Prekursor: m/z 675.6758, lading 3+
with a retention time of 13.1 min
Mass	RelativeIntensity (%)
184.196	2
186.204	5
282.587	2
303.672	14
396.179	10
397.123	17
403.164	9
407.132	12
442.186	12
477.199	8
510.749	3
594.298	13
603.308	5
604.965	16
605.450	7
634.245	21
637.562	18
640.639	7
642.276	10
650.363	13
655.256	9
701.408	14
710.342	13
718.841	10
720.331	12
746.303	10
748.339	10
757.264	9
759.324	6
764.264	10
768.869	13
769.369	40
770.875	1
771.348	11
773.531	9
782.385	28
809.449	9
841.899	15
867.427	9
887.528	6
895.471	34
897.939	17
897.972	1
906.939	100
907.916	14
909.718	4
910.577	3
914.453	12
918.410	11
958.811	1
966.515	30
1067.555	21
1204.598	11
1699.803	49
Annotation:
| m/z | ion |
|---|---|
| 782.385 | y_6 |
| 895.471 | y_7 +I |
| 966.515 | y_8 +A |
| 1067.555 | y_9 +T |
| 1204.598 | y_10 +H |
| 768.869 | y_13++ +TC[Carbamidomethyl]A |
| 1699.803 | y_14 +Y |
| 906.939 | y_15++ +L |
| 604.965 | y_15+++ |
| 769.369 | b_13++ |
| 594.298 | y_10-NH3++ |
| 841.899 | y_14-NH3++ |
| 897.939 | y_15-H2O++ |
| 867.427 | b_15-H2O++ |
Potential peptides:
1) VILYTC[Carbamidomethyl]AHTAIMYDVVR - confident, 99%
PTMs: carbamidomethylation on C6
Calculated mass: 2024.0223 Da
Explained intensity: 52%
Bonds covered: 9 of 16
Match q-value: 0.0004
Taxon: Mus musculus

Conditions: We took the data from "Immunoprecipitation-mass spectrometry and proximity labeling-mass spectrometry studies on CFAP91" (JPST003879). Source organism: Mus musculus. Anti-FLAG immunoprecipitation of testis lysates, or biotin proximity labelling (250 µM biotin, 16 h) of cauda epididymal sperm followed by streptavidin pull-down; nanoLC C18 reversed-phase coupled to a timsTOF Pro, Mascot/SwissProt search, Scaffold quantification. Conditions of this sample: method: nanoLC-MS/MS, timsTOF Pro. The proteins underwent trypsin digestion.